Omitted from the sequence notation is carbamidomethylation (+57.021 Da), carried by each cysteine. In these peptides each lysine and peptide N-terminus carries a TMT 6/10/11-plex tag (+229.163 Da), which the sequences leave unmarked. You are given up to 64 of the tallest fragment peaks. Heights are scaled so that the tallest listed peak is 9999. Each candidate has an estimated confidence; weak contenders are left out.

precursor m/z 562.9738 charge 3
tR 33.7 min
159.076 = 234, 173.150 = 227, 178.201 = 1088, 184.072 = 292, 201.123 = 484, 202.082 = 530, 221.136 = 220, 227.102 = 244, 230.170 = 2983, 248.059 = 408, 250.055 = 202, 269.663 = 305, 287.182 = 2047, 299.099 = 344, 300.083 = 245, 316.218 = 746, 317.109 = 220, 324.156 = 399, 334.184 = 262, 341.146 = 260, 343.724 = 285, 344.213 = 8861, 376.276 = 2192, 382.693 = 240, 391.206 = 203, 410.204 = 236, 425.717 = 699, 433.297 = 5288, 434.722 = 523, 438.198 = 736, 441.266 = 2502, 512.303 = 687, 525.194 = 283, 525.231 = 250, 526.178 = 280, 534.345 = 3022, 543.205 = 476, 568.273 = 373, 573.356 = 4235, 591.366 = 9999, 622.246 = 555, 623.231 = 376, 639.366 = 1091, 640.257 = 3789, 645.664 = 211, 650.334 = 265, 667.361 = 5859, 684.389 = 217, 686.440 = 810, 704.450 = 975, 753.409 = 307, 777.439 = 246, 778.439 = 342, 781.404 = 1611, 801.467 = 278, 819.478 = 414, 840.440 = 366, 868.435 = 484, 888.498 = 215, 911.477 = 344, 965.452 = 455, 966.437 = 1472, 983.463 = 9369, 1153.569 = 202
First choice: NPPENSDIGTGK [very strong, 99%]
Modified residues: only the fixed ones
Theoretical neutral mass: 1685.8990 Da
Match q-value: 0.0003
From protein: Eukaryotic translation initiation factor 5 (Eif5, P59325)
Protein's organism: Mus musculus
Fragment annotation:
m/z 159.076: int. GT
m/z 184.072: int. NS-H2O
m/z 202.082: int. NS
m/z 227.102: int. PE
m/z 230.170: tag ion
m/z 287.182: y4-H2O++
m/z 299.099: int. NSD-H2O
m/z 316.218: a1+
m/z 317.109: int. NSD
m/z 324.156: int. PPE
m/z 341.146: int. PEN
m/z 343.724: y5-H2O++
m/z 344.213: b1+
m/z 376.276: y1+
m/z 433.297: y2+
m/z 438.198: int. PPEN
m/z 441.266: b2+
m/z 525.231: int. PPENS
m/z 534.345: y3+
m/z 543.205: int. PENSD
m/z 573.356: y4-H2O+
m/z 591.366: y4+
m/z 639.366: a4+
m/z 640.257: int. PPENSD
m/z 650.334: b4-NH3+
m/z 667.361: b4+
m/z 686.440: y5-H2O+
m/z 704.450: y5+
m/z 753.409: a5+
m/z 781.404: b5+
m/z 801.467: y6-H2O+
m/z 819.478: y6+
m/z 840.440: a6+
m/z 868.435: b6+
m/z 888.498: y7-H2O+
m/z 965.452: b7-H2O+
m/z 966.437: b7-NH3+
m/z 983.463: b7+
m/z 1153.569: b9+

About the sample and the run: Derived from Mus musculus. Proteolysis: trypsin. These are HCD spectra acquired on Orbitrap Fusion Lumos.